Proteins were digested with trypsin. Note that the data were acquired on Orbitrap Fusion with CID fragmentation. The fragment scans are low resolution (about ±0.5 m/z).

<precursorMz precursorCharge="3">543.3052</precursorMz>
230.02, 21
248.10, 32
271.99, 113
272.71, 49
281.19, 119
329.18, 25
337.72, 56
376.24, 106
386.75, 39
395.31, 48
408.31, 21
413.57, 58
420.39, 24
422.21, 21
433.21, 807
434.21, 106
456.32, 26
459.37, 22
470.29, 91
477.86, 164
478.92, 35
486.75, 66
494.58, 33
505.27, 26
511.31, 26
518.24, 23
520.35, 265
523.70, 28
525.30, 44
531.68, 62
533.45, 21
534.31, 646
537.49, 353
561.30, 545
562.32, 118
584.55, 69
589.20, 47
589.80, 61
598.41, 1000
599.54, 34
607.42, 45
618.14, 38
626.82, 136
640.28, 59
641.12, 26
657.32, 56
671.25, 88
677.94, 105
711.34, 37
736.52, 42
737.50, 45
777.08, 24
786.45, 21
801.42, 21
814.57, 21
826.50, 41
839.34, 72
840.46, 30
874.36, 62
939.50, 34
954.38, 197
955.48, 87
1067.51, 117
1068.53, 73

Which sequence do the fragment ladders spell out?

Precursor m/z 543.3052, charge 3+, neutral mass 1626.894 Da.

y ions read from the C-terminal end; the starting point is water plus a proton (19.018):
y1 376.24: +357.22 = K(+229.16)
y2 433.21: +56.97 = G
y3 561.30: +128.09 = Q
Beyond the last y ion, up to the whole peptide (MH+): 1066.60 = an open gap

b-ion ladder, read starting at the N-terminus, from a single proton (1.007):
b 511.31: +510.30 = an open gap
b 640.28: +128.97 = E
b 711.34: +71.06 = A
b 839.34: +128.00 = Q
b 954.38: +115.04 = D
b 1067.51: +113.13 = L/I
Last b ion to whole peptide (MH+, less water): 542.38 = an open gap

Together the steps give [510.30]EAQDLQGK[+229.1629], with each open stretch written as its mass. L stands for leucine or isoleucine, which have the same mass.

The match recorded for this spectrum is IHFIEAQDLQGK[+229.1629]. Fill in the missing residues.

510.30: IHFI, 510.295 by calculation
The peptide's calculated mass is 1626.893 Da.

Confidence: firm
Peak identities: [(281.19, "y3++"), (376.24, "y1"), (433.21, "y2"), (434.21, "y2 isotope"), (459.37, "y6++"), (477.86, "b8++"), (511.31, "b4"), (534.31, "b9++"), (537.49, "prec-H2O+++"), (561.30, "y3"), (562.32, "y3 isotope"), (598.41, "b10++"), (626.82, "b11++"), (640.28, "b5"), (641.12, "b5 isotope"), (657.32, "y4-NH3"), (711.34, "b6"), (839.34, "b7"), (840.46, "b7 isotope"), (954.38, "b8"), (955.48, "b8 isotope"), (1067.51, "b9"), (1068.53, "b9 isotope")]